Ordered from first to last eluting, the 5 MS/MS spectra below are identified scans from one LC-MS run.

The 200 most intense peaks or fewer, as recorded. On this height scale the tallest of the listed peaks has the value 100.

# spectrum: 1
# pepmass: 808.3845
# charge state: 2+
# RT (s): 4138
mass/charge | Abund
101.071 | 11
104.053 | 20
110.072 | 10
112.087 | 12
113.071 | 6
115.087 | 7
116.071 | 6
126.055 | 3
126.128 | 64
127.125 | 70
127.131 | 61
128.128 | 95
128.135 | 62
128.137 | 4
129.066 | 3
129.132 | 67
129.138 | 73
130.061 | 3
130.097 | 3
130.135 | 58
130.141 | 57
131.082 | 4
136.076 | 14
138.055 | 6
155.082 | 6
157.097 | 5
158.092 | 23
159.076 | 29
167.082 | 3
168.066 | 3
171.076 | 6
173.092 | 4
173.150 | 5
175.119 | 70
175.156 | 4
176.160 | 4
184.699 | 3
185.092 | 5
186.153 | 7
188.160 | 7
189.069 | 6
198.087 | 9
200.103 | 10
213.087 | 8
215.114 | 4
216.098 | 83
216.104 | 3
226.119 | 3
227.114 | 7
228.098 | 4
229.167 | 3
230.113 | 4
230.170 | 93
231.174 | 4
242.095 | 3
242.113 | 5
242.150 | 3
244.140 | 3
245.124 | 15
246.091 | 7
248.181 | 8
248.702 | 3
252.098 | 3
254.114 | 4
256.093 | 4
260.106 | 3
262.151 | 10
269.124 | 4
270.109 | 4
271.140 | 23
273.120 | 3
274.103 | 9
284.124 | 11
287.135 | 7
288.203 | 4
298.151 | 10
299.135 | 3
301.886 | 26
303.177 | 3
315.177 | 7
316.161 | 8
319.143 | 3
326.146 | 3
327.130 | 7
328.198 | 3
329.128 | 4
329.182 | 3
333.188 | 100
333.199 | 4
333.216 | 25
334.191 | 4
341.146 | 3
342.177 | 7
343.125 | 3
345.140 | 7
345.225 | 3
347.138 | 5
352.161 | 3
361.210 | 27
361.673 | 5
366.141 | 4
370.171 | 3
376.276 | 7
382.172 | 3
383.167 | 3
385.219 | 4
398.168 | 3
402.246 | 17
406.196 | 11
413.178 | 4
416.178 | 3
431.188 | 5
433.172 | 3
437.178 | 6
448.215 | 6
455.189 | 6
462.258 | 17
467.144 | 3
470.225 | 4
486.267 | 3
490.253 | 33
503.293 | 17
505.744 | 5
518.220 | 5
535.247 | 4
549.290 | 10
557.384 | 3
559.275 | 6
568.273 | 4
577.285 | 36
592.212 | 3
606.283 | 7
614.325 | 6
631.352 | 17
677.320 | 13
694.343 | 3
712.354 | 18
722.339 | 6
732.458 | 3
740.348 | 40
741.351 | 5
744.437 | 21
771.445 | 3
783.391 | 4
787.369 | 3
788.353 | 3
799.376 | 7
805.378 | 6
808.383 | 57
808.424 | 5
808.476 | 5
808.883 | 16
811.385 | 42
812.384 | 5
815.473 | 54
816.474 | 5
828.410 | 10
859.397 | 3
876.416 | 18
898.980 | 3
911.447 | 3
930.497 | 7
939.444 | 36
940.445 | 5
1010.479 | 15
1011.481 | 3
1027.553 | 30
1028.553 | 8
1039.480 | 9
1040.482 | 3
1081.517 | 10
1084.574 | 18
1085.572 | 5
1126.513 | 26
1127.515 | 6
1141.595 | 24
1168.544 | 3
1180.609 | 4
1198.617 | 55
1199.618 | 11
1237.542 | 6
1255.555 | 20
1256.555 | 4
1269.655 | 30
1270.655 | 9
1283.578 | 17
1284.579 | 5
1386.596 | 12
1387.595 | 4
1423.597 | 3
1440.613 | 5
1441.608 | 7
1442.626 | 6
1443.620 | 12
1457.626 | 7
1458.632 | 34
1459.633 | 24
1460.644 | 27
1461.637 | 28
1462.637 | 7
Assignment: [TMT6plex]-MESYAQAASDASR
Confidence: 0.99
Assignments: 175.119 is y1, 262.151 is y2, 333.188 is y3, 448.215 is y4, 535.247 is y5, 606.283 is y6, 677.320 is y7, 805.378 is y8, 876.416 is y9, 1039.480 is y10, 1126.513 is y11, 1255.555 is y12, 361.210 is b1, 490.253 is b2, 577.285 is b3, 740.348 is b4, 811.385 is b5, 939.444 is b6, 1010.479 is b7, 1081.517 is b8, 1168.544 is b9, 1283.578 is b10, 158.092 is y1-NH3, 244.140 is y2-H2O, 245.124 is y2-NH3, 315.177 is y3-H2O, 316.161 is y3-NH3, 431.188 is y4-NH3, 518.220 is y5-NH3, 787.369 is y8-H2O, 788.353 is y8-NH3, 859.397 is y9-NH3, 1237.542 is y12-H2O, 559.275 is b3-H2O, 722.339 is b4-H2O, 333.216 is a1, 462.258 is a2, 549.290 is a3, 712.354 is a4, 783.391 is a5, 911.447 is a6, 799.376 is precursor-H2O++, 808.383 is precursor++, 131.082 is int AS-CO, 159.076 is int AS, 200.103 is int AQ, 230.113 is int AAS, 256.093 is int ASD-H2O, 271.140 is int AQA, 274.103 is int ASD, 342.177 is int AQAA, 345.140 is int AASD, 101.071 is immonium Q, 104.053 is immonium M, 112.087 is immonium R-NH3, 136.076 is immonium Y, 230.170 is tag ion, 126.128 is reporter ion, 127.125 is reporter ion, 127.131 is reporter ion, 128.128 is reporter ion, 128.135 is reporter ion, 128.137 is reporter ion, 129.132 is reporter ion, 129.138 is reporter ion, 130.135 is reporter ion, 130.141 is reporter ion, 231.174 is tag ion iso1, 334.191 is y3 iso1, 741.351 is b4 iso1, 808.883 is precursor++ iso1, 812.384 is b5 iso1, 940.445 is b6 iso1, 1011.481 is b7 iso1, 1040.482 is y10 iso1, 1127.515 is y11 iso1, 1256.555 is y12 iso1, 1284.579 is b10 iso1

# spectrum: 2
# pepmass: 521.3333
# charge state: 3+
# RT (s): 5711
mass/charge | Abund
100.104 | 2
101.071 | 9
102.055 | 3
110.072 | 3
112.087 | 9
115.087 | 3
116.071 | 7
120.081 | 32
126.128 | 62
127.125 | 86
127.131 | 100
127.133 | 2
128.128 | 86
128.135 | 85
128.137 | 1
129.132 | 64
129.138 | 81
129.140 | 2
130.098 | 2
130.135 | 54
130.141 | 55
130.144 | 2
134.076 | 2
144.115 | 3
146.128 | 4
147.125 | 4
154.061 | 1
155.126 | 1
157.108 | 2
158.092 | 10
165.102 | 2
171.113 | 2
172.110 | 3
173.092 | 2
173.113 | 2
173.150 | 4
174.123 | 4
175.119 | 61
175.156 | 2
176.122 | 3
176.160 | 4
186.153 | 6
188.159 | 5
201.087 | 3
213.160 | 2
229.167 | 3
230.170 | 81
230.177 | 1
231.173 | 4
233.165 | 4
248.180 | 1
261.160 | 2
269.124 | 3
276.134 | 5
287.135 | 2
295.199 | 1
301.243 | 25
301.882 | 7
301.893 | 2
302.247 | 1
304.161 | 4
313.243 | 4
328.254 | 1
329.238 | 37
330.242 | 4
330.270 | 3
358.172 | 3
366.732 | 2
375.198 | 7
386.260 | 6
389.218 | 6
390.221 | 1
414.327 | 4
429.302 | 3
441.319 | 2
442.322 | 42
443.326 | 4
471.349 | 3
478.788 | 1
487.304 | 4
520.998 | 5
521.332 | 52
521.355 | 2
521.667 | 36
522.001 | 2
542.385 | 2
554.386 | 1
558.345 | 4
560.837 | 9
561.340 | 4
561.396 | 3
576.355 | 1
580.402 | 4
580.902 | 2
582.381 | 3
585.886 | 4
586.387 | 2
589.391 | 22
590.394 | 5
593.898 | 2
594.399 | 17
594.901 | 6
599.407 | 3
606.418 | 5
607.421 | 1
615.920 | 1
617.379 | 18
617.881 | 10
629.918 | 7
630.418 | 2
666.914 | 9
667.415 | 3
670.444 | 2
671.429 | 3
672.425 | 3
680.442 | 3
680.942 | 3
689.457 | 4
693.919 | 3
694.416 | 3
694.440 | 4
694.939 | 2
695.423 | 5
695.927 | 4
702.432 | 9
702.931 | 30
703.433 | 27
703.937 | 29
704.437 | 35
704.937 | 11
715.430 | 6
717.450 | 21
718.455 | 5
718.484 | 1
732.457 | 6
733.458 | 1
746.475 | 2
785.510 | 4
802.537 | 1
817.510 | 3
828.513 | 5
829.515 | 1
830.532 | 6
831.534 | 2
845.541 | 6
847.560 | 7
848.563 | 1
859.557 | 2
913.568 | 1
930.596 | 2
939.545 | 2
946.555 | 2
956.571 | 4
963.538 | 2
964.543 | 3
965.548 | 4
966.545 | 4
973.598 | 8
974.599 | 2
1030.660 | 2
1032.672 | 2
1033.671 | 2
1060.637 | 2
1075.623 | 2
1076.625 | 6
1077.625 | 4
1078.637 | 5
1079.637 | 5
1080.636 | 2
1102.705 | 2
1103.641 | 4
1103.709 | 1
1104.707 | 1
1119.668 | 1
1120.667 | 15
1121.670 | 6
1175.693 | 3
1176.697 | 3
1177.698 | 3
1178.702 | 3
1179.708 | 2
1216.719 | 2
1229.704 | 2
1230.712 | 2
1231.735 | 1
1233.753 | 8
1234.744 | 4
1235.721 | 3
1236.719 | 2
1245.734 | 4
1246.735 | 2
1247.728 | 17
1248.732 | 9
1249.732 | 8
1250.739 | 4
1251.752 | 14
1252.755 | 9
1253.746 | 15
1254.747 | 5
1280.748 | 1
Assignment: [TMT6plex]-VIFQLK[TMT6plex]AER
Confidence: 0.99
Assignments: 175.119 is y1, 304.161 is y2, 375.198 is y3, 732.457 is y4, 366.732 is y4++, 845.541 is y5, 973.598 is y6, 487.304 is y6++, 1120.667 is y7, 560.837 is y7++, 1233.753 is y8, 617.379 is y8++, 329.238 is b1, 442.322 is b2, 589.391 is b3, 717.450 is b4, 830.532 is b5, 594.399 is b6++, 629.918 is b7++, 694.440 is b8++, 157.108 is y1-H2O, 158.092 is y1-NH3, 287.135 is y2-NH3, 358.172 is y3-NH3, 715.430 is y4-NH3, 828.513 is y5-NH3, 956.571 is y6-NH3, 478.788 is y6-NH3++, 1103.641 is y7-NH3, 1216.719 is y8-NH3, 585.886 is b6-NH3++, 301.243 is a1, 414.327 is a2, 561.396 is a3, 689.457 is a4, 802.537 is a5, 521.332 is precursor+++, 173.092 is int AE-CO, 201.087 is int AE, 233.165 is int IF-CO, 261.160 is int IF, 276.134 is int FQ, 389.218 is int IFQ, 429.302 is int K[TMT6plex]A, 471.349 is int LK[TMT6plex], 542.385 is int LK[TMT6plex]A, 558.345 is int K[TMT6plex]AE, 599.407 is int QLK[TMT6plex], 670.444 is int QLK[TMT6plex]A, 671.429 is int LK[TMT6plex]AE, 746.475 is int FQLK[TMT6plex], 101.071 is immonium Q, 102.055 is immonium E, 112.087 is immonium R-NH3, 120.081 is immonium F, 230.170 is tag ion, 126.128 is reporter ion, 127.125 is reporter ion, 127.131 is reporter ion, 127.133 is reporter ion, 128.128 is reporter ion, 128.135 is reporter ion, 128.137 is reporter ion, 129.132 is reporter ion, 129.138 is reporter ion, 129.140 is reporter ion, 130.135 is reporter ion, 130.141 is reporter ion, 130.144 is reporter ion, 176.122 is y1 iso1, 231.173 is tag ion iso1, 302.247 is a1 iso1, 330.242 is b1 iso1, 390.221 is int IFQ iso1, 443.326 is b2 iso1, 521.667 is precursor+++ iso1, 522.001 is precursor+++ iso2, 561.340 is y7++ iso1, 586.387 is b6-NH3++ iso1, 590.394 is b3 iso1, 594.901 is b6++ iso1, 617.881 is y8++ iso1, 630.418 is b7++ iso1, 694.939 is b8++ iso1, 718.455 is b4 iso1, 733.458 is y4 iso1, 829.515 is y5-NH3 iso1, 831.534 is b5 iso1, 974.599 is y6 iso1, 1121.670 is y7 iso1

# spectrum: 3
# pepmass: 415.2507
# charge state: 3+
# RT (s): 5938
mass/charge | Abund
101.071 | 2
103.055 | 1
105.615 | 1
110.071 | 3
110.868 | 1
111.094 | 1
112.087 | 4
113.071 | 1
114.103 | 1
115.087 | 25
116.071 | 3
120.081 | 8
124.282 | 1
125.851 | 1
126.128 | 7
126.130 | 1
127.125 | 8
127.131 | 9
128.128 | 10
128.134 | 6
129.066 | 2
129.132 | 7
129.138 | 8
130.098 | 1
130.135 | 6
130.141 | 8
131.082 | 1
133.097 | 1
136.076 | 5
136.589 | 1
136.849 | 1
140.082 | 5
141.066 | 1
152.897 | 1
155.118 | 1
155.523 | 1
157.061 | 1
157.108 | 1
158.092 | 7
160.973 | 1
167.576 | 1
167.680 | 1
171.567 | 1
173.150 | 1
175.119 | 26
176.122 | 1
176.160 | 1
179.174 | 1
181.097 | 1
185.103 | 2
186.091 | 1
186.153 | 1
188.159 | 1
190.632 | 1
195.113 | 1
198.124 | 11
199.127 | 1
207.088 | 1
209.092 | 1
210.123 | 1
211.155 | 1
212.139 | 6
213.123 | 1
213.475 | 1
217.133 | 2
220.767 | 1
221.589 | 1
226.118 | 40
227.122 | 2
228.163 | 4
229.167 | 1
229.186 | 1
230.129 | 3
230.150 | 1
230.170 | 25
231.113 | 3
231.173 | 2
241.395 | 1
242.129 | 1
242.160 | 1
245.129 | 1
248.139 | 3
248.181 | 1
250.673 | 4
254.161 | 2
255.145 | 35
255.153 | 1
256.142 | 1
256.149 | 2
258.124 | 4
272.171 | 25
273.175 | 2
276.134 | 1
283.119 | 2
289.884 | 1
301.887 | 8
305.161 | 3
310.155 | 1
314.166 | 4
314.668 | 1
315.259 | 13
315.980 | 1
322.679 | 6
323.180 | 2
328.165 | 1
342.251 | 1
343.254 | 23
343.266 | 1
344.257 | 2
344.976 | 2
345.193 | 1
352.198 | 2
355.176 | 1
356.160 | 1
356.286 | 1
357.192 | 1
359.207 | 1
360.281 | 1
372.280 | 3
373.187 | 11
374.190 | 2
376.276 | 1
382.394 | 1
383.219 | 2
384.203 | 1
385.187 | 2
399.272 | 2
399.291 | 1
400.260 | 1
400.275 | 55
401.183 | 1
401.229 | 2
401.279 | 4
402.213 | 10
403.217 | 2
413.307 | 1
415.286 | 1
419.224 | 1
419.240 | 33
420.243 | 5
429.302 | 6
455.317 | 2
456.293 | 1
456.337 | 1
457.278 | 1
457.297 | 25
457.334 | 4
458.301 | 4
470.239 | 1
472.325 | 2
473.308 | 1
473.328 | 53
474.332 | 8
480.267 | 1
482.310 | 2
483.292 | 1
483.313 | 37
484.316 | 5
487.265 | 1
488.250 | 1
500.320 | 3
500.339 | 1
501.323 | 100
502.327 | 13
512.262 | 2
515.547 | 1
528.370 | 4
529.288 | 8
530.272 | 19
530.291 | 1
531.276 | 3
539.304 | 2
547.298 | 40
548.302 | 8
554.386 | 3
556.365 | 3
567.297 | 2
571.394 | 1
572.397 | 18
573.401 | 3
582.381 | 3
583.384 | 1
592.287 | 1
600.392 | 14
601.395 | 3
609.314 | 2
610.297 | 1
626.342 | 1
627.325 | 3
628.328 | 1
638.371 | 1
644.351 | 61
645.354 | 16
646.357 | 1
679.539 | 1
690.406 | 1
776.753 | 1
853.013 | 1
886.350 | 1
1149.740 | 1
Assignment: [TMT6plex]-LGTVPQFPR
Confidence: 0.99
Assignments: 175.119 is y1, 272.171 is y2, 136.589 is y2++, 419.240 is y3, 210.123 is y3++, 547.298 is y4, 644.351 is y5, 322.679 is y5++, 343.254 is b1, 400.275 is b2, 501.323 is b3, 600.392 is b4, 157.108 is y1-H2O, 158.092 is y1-NH3, 254.161 is y2-H2O, 255.145 is y2-NH3, 401.229 is y3-H2O, 402.213 is y3-NH3, 529.288 is y4-H2O, 530.272 is y4-NH3, 627.325 is y5-NH3, 314.166 is y5-NH3++, 483.313 is b3-H2O, 582.381 is b4-H2O, 315.259 is a1, 372.280 is a2, 473.328 is a3, 572.397 is a4, 198.124 is int PQ-CO, 217.133 is int FP-CO, 226.118 is int PQ, 245.129 is int FP, 248.139 is int QF-CO, 276.134 is int QF, 373.187 is int PQF, 470.239 is int PQFP, 101.071 is immonium Q, 112.087 is immonium R-NH3, 120.081 is immonium F, 230.170 is tag ion, 126.128 is reporter ion, 126.130 is reporter ion, 127.125 is reporter ion, 127.131 is reporter ion, 128.128 is reporter ion, 128.134 is reporter ion, 129.132 is reporter ion, 129.138 is reporter ion, 130.135 is reporter ion, 130.141 is reporter ion, 176.122 is y1 iso1, 199.127 is int PQ-CO iso1, 227.122 is int PQ iso1, 231.173 is tag ion iso1, 256.149 is y2-NH3 iso1, 273.175 is y2 iso1, 314.668 is y5-NH3++ iso1, 323.180 is y5++ iso1, 344.257 is b1 iso1, 374.190 is int PQF iso1, 401.279 is b2 iso1, 403.217 is y3-NH3 iso1, 420.243 is y3 iso1, 474.332 is a3 iso1, 484.316 is b3-H2O iso1, 502.327 is b3 iso1, 530.291 is y4-H2O iso1, 531.276 is y4-NH3 iso1, 548.302 is y4 iso1, 573.401 is a4 iso1, 583.384 is b4-H2O iso1, 601.395 is b4 iso1, 628.328 is y5-NH3 iso1, 645.354 is y5 iso1, 646.357 is y5 iso2

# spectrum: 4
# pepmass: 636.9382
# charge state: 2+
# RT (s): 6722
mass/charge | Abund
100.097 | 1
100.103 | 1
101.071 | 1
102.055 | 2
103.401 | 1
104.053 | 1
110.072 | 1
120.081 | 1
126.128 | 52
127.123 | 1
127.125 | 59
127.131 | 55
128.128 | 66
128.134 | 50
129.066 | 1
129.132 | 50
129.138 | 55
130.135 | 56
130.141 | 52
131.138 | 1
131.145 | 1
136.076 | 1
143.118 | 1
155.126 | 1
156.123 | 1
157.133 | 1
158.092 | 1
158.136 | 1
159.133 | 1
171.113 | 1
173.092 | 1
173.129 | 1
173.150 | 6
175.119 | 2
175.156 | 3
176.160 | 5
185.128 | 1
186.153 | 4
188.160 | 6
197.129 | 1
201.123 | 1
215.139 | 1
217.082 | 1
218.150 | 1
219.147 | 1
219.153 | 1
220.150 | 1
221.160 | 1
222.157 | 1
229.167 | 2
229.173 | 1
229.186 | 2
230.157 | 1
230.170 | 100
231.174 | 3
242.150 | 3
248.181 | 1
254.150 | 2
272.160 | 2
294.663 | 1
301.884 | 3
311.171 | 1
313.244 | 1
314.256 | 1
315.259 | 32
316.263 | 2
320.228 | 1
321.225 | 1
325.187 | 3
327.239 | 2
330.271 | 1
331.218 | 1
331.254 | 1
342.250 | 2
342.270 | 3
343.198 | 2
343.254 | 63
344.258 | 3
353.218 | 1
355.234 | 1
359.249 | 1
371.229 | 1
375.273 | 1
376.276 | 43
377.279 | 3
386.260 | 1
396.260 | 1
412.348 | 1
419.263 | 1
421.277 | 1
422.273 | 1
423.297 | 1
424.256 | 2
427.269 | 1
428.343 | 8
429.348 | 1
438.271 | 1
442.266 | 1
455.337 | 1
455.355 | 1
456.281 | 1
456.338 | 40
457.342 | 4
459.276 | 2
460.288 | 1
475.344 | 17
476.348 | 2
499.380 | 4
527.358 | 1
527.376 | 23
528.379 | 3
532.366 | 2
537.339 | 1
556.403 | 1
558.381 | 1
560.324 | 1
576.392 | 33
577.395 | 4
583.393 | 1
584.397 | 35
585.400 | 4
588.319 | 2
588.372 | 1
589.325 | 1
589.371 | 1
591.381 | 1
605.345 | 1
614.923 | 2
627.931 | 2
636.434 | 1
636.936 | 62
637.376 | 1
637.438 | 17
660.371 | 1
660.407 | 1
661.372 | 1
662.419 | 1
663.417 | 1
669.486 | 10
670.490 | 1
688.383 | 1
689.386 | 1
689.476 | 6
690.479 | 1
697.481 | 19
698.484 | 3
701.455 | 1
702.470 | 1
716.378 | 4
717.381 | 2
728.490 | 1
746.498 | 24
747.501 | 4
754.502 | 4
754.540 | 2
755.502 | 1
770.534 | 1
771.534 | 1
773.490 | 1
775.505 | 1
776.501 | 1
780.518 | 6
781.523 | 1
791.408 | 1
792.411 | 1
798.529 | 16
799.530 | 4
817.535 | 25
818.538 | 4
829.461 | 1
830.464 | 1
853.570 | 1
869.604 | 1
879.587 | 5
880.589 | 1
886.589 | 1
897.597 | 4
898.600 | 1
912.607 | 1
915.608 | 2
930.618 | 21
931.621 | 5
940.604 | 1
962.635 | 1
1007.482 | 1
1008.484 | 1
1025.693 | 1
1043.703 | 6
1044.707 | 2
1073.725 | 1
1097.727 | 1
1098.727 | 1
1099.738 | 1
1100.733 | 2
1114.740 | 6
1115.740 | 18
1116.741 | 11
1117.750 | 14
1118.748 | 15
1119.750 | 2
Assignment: [TMT6plex]-LLAGITVK[TMT6plex]
Confidence: 0.99
Assignments: 376.276 is y1, 475.344 is y2, 576.392 is y3, 689.476 is y4, 746.498 is y5, 817.535 is y6, 930.618 is y7, 343.254 is b1, 456.338 is b2, 527.376 is b3, 584.397 is b4, 697.481 is b5, 798.529 is b6, 897.597 is b7, 359.249 is y1-NH3, 558.381 is y3-H2O, 728.490 is y5-H2O, 912.607 is y7-H2O, 780.518 is b6-H2O, 879.587 is b7-H2O, 315.259 is a1, 428.343 is a2, 499.380 is a3, 556.403 is a4, 669.486 is a5, 770.534 is a6, 869.604 is a7, 627.931 is precursor-H2O++, 636.936 is precursor++, 101.071 is int AG-CO, 129.066 is int AG, 143.118 is int GI-CO, 157.133 is int LA-CO, 171.113 is int GI, 173.129 is int TV-CO, 185.128 is int LA, 197.129 is int IT-H2O, 201.123 is int TV, 215.139 is int IT, 242.150 is int LAG, 254.150 is int GIT-H2O, 272.160 is int GIT, 343.198 is int AGIT, 355.234 is int LAGI, 371.229 is int GITV, 230.170 is tag ion, 126.128 is reporter ion, 127.123 is reporter ion, 127.125 is reporter ion, 127.131 is reporter ion, 128.128 is reporter ion, 128.134 is reporter ion, 129.132 is reporter ion, 129.138 is reporter ion, 130.135 is reporter ion, 130.141 is reporter ion, 131.138 is reporter ion, 131.145 is reporter ion, 231.174 is tag ion iso1, 316.263 is a1 iso1, 344.258 is b1 iso1, 377.279 is y1 iso1, 429.348 is a2 iso1, 457.342 is b2 iso1, 476.348 is y2 iso1, 528.379 is b3 iso1, 577.395 is y3 iso1, 585.400 is b4 iso1, 637.438 is precursor++ iso1, 670.490 is a5 iso1, 690.479 is y4 iso1, 698.484 is b5 iso1, 747.501 is y5 iso1, 771.534 is a6 iso1, 781.523 is b6-H2O iso1, 799.530 is b6 iso1, 818.538 is y6 iso1, 880.589 is b7-H2O iso1, 898.600 is b7 iso1, 931.621 is y7 iso1
Probably co-isolated: [TMT6plex]-TQEQLASEMAELTAR, 3+, precursor 636.33. Ions: 175.119 is y1, 459.276 is b2, 460.288 is y4, 588.319 is b3, 660.371 is y6, 716.378 is b4, 791.408 is y7, 829.461 is b5, 1007.482 is y9

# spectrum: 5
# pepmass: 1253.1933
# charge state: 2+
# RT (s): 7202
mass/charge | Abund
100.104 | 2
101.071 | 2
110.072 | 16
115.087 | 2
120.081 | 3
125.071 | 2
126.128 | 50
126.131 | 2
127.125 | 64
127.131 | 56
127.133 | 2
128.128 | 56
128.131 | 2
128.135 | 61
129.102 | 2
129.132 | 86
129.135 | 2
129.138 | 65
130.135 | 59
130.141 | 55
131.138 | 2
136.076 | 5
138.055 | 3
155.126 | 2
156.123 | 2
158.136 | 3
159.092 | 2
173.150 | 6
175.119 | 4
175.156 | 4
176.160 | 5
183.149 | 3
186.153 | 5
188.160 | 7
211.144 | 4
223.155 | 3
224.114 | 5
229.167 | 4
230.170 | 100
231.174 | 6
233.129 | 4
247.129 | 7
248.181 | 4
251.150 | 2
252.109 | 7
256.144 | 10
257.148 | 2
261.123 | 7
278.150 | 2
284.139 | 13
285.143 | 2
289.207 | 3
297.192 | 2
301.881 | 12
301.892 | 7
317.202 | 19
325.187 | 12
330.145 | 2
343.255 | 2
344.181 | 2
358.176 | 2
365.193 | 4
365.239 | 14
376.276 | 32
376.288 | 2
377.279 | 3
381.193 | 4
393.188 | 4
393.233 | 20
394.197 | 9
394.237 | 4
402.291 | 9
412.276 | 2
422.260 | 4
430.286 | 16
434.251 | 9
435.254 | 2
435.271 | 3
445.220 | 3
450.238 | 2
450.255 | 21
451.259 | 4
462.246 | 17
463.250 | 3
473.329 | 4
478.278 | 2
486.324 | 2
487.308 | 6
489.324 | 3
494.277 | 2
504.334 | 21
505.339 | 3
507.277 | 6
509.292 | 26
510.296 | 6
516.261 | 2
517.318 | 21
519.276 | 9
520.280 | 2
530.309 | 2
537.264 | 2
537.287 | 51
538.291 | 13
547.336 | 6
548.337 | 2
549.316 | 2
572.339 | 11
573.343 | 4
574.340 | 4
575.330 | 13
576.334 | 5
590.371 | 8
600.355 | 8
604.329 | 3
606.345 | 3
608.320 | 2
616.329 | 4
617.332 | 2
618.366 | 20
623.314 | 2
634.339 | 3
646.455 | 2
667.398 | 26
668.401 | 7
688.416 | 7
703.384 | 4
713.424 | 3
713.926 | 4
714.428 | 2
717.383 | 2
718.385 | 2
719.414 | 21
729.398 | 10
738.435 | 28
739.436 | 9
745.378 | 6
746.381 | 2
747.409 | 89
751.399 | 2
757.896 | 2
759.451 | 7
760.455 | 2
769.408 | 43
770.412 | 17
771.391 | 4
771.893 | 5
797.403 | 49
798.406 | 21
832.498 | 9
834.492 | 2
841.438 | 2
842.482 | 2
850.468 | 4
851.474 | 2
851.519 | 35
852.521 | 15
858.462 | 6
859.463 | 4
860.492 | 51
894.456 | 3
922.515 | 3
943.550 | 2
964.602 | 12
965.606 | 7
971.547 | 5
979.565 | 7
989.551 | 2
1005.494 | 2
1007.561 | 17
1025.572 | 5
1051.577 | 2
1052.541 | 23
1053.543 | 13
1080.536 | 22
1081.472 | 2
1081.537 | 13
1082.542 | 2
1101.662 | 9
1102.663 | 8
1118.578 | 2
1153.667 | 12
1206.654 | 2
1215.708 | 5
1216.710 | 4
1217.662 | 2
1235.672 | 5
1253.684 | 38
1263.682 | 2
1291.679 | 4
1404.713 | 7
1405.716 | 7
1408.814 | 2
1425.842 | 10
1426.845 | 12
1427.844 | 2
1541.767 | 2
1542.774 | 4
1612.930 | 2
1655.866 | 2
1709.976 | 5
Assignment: [TMT6plex]-YGSPYPWPLNHILAYQK[TMT6plex]
Confidence: 0.99
Assignments: 376.276 is y1, 504.334 is y2, 667.398 is y3, 738.435 is y4, 851.519 is y5, 964.602 is y6, 1101.662 is y7, 1215.708 is y8, 1425.842 is y10, 713.424 is y10++, 393.233 is b1, 450.255 is b2, 537.287 is b3, 634.339 is b4, 797.403 is b5, 894.456 is b6, 1080.536 is b7, 1404.713 is b10, 1541.767 is b11, 771.391 is b11++, 486.324 is y2-H2O, 487.308 is y2-NH3, 834.492 is y5-NH3, 1408.814 is y10-NH3, 519.276 is b3-H2O, 616.329 is b4-H2O, 365.239 is a1, 422.260 is a2, 509.292 is a3, 606.345 is a4, 769.408 is a5, 1052.541 is a7, 325.187 is int PLN, 358.176 is int PYP, 365.193 is int LNH, 381.193 is int PWP, 435.271 is int HILA, 462.246 is int PLNH, 478.278 is int LNHI, 494.277 is int PWPL, 575.330 is int PLNHI, 608.320 is int PWPLN, 688.416 is int PLNHIL, 745.378 is int PWPLNH, 101.071 is immonium Q, 110.072 is immonium H, 136.076 is immonium Y, 159.092 is immonium W, 230.170 is tag ion, 126.128 is reporter ion, 126.131 is reporter ion, 127.125 is reporter ion, 127.131 is reporter ion, 127.133 is reporter ion, 128.128 is reporter ion, 128.131 is reporter ion, 128.135 is reporter ion, 129.132 is reporter ion, 129.135 is reporter ion, 129.138 is reporter ion, 130.135 is reporter ion, 130.141 is reporter ion, 131.138 is reporter ion, 231.174 is tag ion iso1, 377.279 is y1 iso1, 394.237 is b1 iso1, 451.259 is b2 iso1, 463.250 is int PLNH iso1, 505.339 is y2 iso1, 510.296 is a3 iso1, 520.280 is b3-H2O iso1, 538.291 is b3 iso1, 576.334 is int PLNHI iso1, 617.332 is b4-H2O iso1, 668.401 is y3 iso1, 713.926 is y10++ iso1, 714.428 is y10++ iso2, 739.436 is y4 iso1, 746.381 is int PWPLNH iso1, 770.412 is a5 iso1, 771.893 is b11++ iso1, 798.406 is b5 iso1, 852.521 is y5 iso1, 965.606 is y6 iso1, 1053.543 is a7 iso1, 1081.537 is b7 iso1, 1082.542 is b7 iso2, 1102.663 is y7 iso1, 1216.710 is y8 iso1, 1405.716 is b10 iso1, 1426.845 is y10 iso1, 1427.844 is y10 iso2

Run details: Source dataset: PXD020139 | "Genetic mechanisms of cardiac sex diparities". The sample analysed here came from Mus musculus. Sample details: material: heart; mixed conditions: sexes and strains or genotypes in one TMT set; fraction: 3. The proteins underwent trypsin digestion. Instrument = Q Exactive HF; fragmentation = HCD.